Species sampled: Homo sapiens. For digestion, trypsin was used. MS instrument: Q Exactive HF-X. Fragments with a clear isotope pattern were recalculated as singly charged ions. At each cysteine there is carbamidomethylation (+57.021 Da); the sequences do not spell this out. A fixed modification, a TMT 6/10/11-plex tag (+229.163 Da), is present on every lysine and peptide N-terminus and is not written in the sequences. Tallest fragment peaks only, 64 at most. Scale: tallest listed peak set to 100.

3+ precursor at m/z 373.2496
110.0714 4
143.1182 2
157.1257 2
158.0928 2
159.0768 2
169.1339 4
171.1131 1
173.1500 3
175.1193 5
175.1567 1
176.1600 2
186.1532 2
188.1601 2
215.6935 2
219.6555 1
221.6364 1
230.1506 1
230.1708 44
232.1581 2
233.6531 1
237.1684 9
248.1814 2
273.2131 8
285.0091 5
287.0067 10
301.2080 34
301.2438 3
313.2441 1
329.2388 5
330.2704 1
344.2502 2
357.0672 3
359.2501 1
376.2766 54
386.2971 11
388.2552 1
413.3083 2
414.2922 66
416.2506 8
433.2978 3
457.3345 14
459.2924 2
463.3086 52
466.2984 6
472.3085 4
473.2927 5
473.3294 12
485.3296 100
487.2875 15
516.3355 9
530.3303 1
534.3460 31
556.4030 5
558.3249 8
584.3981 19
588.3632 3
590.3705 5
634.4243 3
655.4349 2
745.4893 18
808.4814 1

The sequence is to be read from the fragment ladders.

Precursor: m/z 373.2496; charge: 3+; neutral mass: 1116.727 Da.

We read the y series from the C-terminus, starting from water plus a proton (19.018):
y1 376.2766: +357.2588 = K(+229.16)
y2 463.3086: +87.0320 = S
y3 534.3460: +71.0374 = A
Last y ion to MH+: 583.39 = a gap, left open

b series, N-terminal residue first, counted from a proton (1.007):
b1 301.2080: +300.2007 = A with the terminal +229.16
b2 414.2922: +113.0842 = L/I
b3 485.3296: +71.0374 = A
b4 584.3981: +99.0685 = V
b5 655.4349: +71.0368 = A
The last b ion falls 444.29 short of MH+ minus water, which corresponds to a gap that may be K(+229.16) + S (this step gives no order)

We match the spectrum to ALAVASK, calculated mass 1116.727 Da. Telling L from I takes more than these masses.

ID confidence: good
Marked peaks: y1 376.2766 | y2 463.3086 | y2^2 232.1581 | y3 534.3460 | b1 301.2080 | b2 414.2922 | b3 485.3296 | b4 584.3981 | b5 655.4349 | y1-17 359.2501 | y3-18 516.3355 | a1 273.2131 | a2 386.2971 | a3 457.3345 | a4 556.4030 | AV-28 internal 143.1182 | AS internal 159.0768 | AV internal 171.1131 | whole tag 230.1708